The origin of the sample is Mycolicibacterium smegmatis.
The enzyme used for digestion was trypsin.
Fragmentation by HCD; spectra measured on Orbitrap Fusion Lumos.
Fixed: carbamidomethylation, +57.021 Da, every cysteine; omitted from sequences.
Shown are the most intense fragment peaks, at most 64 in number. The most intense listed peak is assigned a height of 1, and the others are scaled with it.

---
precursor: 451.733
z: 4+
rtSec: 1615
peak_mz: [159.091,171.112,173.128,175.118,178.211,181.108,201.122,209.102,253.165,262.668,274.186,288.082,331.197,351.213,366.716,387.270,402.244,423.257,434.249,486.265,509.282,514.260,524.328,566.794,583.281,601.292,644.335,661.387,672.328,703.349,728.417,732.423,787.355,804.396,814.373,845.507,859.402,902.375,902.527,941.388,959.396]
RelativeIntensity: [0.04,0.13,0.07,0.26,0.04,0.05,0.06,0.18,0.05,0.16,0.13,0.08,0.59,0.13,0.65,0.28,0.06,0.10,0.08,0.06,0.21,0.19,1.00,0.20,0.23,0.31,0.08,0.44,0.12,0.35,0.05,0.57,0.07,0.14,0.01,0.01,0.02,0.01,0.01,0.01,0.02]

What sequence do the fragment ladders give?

Neutral mass 1802.903 Da (precursor m/z 451.733, 4+).

Reading the y ions from the C-terminus, with water plus a proton (19.018) as the start:
y1 175.118: +156.100 = R
y2 274.186: +99.068 = V
y3 387.270: +113.084 = L/I
y4 524.328: +137.058 = H
y5 661.387: +137.059 = H
y6 732.423: +71.036 = A
y7 845.507: +113.084 = L/I
y8 902.527: +57.020 = G
End of the y ladder to MH+: 901.38 = a gap, left open

b series, read from the N-terminus, beginning at a proton (1.007):
b? 514.260: +513.253 = a gap, left open
b? 601.292: +87.032 = S
b? 672.328: +71.036 = A
b? 787.355: +115.027 = D
b? 902.375: +115.020 = D
b? 959.396: +57.021 = G

From these steps alone: (513.253 Da)SADDGLAHHLVR. Each L may be isoleucine.

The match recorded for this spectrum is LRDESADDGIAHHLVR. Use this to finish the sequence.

513.253 = LRDE (calculated 513.255)
The whole peptide comes to 1802.902 Da, against 1802.903 measured.

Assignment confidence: 99%
Peak identities:
  171.112 int. GI
  175.118 y1
  181.108 int. AH-CO
  209.102 int. AH
  253.165 b2-NH3
  262.668 y4²⁺
  274.186 y2
  288.082 int. DDG
  331.197 y5²⁺
  366.716 y6²⁺
  387.270 y3
  423.257 y7²⁺
  486.265 a4
  509.282 y9²⁺
  514.260 b4
  524.328 y4
  566.794 y10²⁺
  583.281 b5-H2O
  601.292 b5
  644.335 a6
  661.387 y5
  672.328 b6
  732.423 y6
  787.355 b7
  845.507 y7
  902.375 b8
  902.527 y8
  941.388 b9-H2O
  959.396 b9